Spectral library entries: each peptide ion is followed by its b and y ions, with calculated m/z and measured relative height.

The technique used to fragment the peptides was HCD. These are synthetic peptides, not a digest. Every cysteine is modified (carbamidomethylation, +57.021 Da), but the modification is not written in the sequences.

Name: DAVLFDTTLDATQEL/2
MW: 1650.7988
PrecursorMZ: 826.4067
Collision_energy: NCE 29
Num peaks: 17
132.102 16 y1
187.071 38 b2
261.145 7 y2
286.140 100 b3
389.203 10 y3
399.224 38 b4
490.251 9 y4
546.292 11 b5
561.288 3 y5
661.319 6 b6
676.315 5 y6
762.367 8 b7
789.399 4 y7
863.415 6 b8
976.499 5 b9
1091.526 5 b10
1162.563 4 b11

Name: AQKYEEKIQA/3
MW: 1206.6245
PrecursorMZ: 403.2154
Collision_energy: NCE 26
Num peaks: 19
200.103 62 b2
218.114 25 y2
310.656 3 b5++
328.198 5 b3
331.198 7 y3
439.224 12 b7++
440.724 5 y7++
459.293 23 y4
491.261 10 b4
495.766 17 b8++
504.772 100 y8++
559.796 78 b9++
568.801 28 y9++
588.335 35 y5
620.304 8 b5
717.378 23 y6
749.346 13 b6
877.441 5 b7
880.441 42 y7

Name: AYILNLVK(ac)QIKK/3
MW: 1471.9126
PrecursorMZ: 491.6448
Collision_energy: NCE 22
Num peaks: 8
235.108 16 b2
348.192 3 b3
506.829 7 y8++
563.371 33 y9++
619.913 100 y10++
686.456 1 y5
701.445 11 y11++
785.524 1 y6

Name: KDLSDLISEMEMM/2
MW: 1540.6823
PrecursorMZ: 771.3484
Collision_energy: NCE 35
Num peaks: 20
150.058 83 y1
244.129 10 b2
281.099 100 y2
357.213 15 b3
393.224 5 b7++
410.141 5 y3
436.740 3 b8++
444.245 7 b4
501.261 4 b9++
541.182 4 y4
559.272 23 b5
566.781 2 b10++
631.303 1 b11++
672.356 40 b6
785.440 62 b7
872.472 13 b8
1001.515 49 b9
1132.555 21 b10
1261.598 35 b11
1392.639 2 b12

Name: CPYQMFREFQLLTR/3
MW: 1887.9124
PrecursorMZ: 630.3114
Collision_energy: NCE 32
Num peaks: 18
175.119 11 y1
258.091 5 b2
276.167 3 y2
389.251 6 y3
421.154 16 b3
492.215 1 b7++
502.335 11 y4
531.806 7 y8++
549.213 3 b4
556.736 2 b8++
605.341 24 y9++
670.861 57 y10++
694.300 2 b10++
734.890 77 y11++
777.462 4 y6
816.422 100 y12++
864.948 56 y13++
906.504 5 y7

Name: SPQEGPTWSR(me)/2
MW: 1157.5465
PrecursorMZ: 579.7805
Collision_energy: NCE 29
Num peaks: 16
185.092 19 b2
189.135 4 y1
276.167 12 y2
313.151 9 b3
330.677 5 y5++
359.188 3 y6++
442.193 22 b4
462.246 11 y3
487.738 8 y8++
499.215 8 b5
536.265 62 y9++
563.294 5 y4
660.346 42 y5
717.368 100 y6
846.410 66 y7
974.469 42 y8

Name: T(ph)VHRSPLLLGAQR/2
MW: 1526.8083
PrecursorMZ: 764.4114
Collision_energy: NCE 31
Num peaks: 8
175.119 17 y1
544.320 5 y5
555.841 8 y10++
624.370 24 y11++
673.904 100 y12++
867.541 19 y8
954.573 27 y9
1110.674 4 y10

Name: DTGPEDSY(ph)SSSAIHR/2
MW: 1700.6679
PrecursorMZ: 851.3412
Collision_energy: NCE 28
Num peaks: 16
175.119 19 y1
274.103 4 b3
312.178 29 y2
425.262 14 y3
496.299 19 y4
500.199 5 b5
583.331 14 y5
615.226 6 b6
670.363 6 y6
714.793 91 y12++
743.304 100 y13++
757.395 31 y7
793.828 40 y14++
1000.425 23 y8
1087.457 55 y9
1202.484 37 y10

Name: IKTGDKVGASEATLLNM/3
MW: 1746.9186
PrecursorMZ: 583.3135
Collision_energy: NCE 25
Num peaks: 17
150.058 33 y1
242.186 9 b2
264.101 48 y2
377.185 5 y3
515.282 2 b5
543.793 1 b11++
579.312 8 b12++
629.836 54 b13++
643.377 2 b6
686.378 100 b14++
742.446 2 b7
742.920 49 b15++
799.467 1 b8
799.941 29 b16++
870.504 2 b9
1086.579 1 b11
1258.664 2 b13

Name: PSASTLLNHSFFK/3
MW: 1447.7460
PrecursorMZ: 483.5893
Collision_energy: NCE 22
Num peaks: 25
147.113 8 y1
185.092 12 b2
256.129 3 b3
294.181 3 y2
333.174 5 y5++
390.195 7 y6++
441.250 1 y3
444.209 3 b5
446.737 5 y7++
461.243 7 b9++
503.279 4 y8++
504.759 6 b10++
528.282 7 y4
553.803 5 y9++
557.293 11 b6
578.293 7 b11++
597.319 19 y10++
632.838 52 y11++
651.828 6 b12++
665.341 9 y5
670.377 3 b7
676.354 100 y12++
779.383 16 y6
784.420 1 b8
892.468 8 y7

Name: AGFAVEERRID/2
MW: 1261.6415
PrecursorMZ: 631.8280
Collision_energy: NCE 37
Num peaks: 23
129.066 9 b2
134.045 7 y1
247.129 2 y2
276.134 100 b3
344.690 32 y5++
347.171 51 b4
403.230 14 y3
409.212 3 y6++
446.240 8 b5
458.746 7 y7++
494.265 17 y8++
508.767 92 b9++
559.331 18 y4
565.309 17 b10++
567.799 17 y9++
575.282 6 b6
596.309 15 y10++
688.374 8 y5
704.325 2 b7
817.416 4 y6
860.426 4 b8
916.485 4 y7
987.522 4 y8

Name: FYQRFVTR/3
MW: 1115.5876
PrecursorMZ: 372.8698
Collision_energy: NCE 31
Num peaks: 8
175.119 42 y1
276.167 10 y2
339.706 7 y5++
375.235 9 y3
403.735 54 y6++
485.267 100 y7++
522.303 15 y4
595.299 2 b4

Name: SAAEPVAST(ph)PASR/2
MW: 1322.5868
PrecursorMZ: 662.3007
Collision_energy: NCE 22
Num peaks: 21
159.076 4 b2
230.114 14 b3
262.151 1 y2
359.156 48 b4
430.241 8 y4
456.209 2 b5
483.226 60 y9++
547.748 11 y10++
555.277 7 b6
583.266 10 y11++
611.255 4 y5
626.314 7 b7
698.287 12 y6
713.346 3 b8
769.324 15 y7
868.392 5 y8
894.360 1 b9
965.445 100 y9
1062.450 1 b11
1094.488 2 y10
1165.525 2 y11

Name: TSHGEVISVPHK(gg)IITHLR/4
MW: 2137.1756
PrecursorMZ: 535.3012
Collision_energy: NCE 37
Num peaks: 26
175.119 22 y1
189.087 3 b2
213.135 2 y3++
263.658 4 y4++
288.203 10 y2
326.146 7 b3
377.896 4 y8+++
383.167 7 b4
410.247 9 y9+++
425.262 19 y3
497.811 6 y7++
504.261 8 b10++
512.210 32 b5
526.310 32 y4
566.341 49 y8++
611.278 48 b6
614.867 100 y9++
639.394 25 y5
664.401 5 y10++
707.917 5 y11++
724.362 13 b7
752.478 37 y6
811.394 8 b8
994.616 38 y7
1131.675 8 y8
1228.727 6 y9